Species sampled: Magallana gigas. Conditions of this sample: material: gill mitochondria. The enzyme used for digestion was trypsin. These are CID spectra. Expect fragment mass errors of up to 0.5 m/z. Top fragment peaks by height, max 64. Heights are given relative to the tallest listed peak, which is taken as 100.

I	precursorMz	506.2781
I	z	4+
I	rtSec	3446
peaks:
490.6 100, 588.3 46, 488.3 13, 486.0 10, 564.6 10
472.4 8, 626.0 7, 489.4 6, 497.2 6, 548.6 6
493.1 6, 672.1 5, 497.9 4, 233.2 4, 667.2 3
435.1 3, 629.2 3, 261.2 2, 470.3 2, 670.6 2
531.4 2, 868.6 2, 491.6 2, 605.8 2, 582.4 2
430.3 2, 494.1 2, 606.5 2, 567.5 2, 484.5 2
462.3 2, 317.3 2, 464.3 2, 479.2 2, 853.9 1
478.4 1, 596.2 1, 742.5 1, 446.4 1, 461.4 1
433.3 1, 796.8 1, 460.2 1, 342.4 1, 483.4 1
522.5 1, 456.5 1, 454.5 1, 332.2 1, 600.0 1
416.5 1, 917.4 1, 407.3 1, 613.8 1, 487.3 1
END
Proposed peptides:
* M[Oxidation]LAVDHEDVKPDILILGK, probability 99%
Error: -1.7 ppm; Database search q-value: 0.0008; Observed mass: 2021.083 Da
Peak identities:
  588.3 y16^3
  488.3 b13-18^3 or b13-17^3
  564.6 y15^3
  548.6 y10^2
  493.1 y13^3
  233.2 a2
  435.1 y8^2
  261.2 b2
  670.6 y12^2
  868.6 y8
  605.8 y11^2
  430.3 y4